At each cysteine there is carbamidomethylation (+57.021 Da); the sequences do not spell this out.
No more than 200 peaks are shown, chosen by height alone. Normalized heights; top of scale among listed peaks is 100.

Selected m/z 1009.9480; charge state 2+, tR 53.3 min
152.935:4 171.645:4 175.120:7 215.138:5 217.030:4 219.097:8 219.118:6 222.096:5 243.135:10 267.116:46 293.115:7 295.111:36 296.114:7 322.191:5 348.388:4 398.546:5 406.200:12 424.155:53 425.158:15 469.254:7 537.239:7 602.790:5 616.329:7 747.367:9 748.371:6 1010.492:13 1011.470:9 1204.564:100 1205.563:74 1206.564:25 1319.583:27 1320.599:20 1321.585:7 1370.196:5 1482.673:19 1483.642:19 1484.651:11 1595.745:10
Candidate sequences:
  MYELYDPCTVMFFFR, 99%
Molecular formula: C95H131N19O24S3
Monoisotopic mass: 2017.8776 Da
Intensity explained: 80%
Bonds covered: 10 of 14
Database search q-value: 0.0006
Protein match: Thioredoxin-like protein 4A (TXNL4A, P83876)
Organism: Homo sapiens
Neutral mass: 2017.881 Da
Order not shown by the fragments: M1-Y2, P7-V10
Assigned peaks: 175.120 [y_1+] | 215.138 [internal-EL-CO] | 243.135 [internal-EL] | 267.116 [a_2+] | 293.115 [internal-YE] | 295.111 [b_2+] | 296.114 [b_2+ isotope] | 322.191 [y_2+] | 406.200 [internal-YEL] | 424.155 [b_3+] | 425.158 [b_3+ isotope] | 469.254 [y_3+] | 537.239 [b_4+] | 602.790 [y_9++] | 616.329 [y_4+] | 747.367 [y_5+] | 748.371 [y_5+ isotope] | 1204.564 [y_9+] | 1205.563 [y_9+ isotope] | 1206.564 [y_9+ 2nd isotope] | 1319.583 [y_10+] | 1482.673 [y_11+] | 1595.745 [y_12+]

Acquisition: Organism of origin: Homo sapiens. Sample details: treatment: bait: biotinylated LINC00955 RNA probe. Protease: trypsin. For these measurements the instrument was Q Exactive HF and fragmentation was done by HCD.